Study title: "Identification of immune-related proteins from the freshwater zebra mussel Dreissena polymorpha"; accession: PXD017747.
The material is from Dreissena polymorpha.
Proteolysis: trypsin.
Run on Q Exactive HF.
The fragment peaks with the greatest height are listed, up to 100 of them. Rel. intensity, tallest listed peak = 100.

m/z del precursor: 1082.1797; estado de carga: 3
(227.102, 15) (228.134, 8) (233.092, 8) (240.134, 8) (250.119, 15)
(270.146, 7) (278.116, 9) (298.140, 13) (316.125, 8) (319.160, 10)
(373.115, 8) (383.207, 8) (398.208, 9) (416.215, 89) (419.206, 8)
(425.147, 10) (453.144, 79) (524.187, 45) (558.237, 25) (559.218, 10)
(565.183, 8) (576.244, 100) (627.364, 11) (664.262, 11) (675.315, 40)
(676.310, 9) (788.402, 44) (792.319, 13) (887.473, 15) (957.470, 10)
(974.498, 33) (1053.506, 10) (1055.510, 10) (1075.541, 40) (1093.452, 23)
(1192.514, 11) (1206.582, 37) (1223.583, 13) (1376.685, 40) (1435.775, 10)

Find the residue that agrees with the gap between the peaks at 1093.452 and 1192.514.
The gap amounts to 99.062; the matching residue is valine (V) at residue mass 99.068.

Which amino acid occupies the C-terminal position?
Lysine, K.

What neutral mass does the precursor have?
3243.517 Da, found by subtracting 1.00728 from the m/z and multiplying the difference by 3.

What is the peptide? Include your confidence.
1. NYDGDVQSDVVAQGYGSLGLMTSVLVC[+57.0215]PDGK [99%]

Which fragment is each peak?
228.134 VQ internal
250.119 a2
278.116 b2
319.160 y3
373.115 C[+57.0215]PD internal
398.208 y4-18
416.215 y4
558.237 y5-18
559.218 y5-17
565.183 b5
576.244 y5
664.262 b6
675.315 y6
788.402 y7
792.319 b7
887.473 y8
957.470 y9-17
974.498 y9
1075.541 y10
1093.452 b10
1192.514 b11
1206.582 y11
1376.685 y13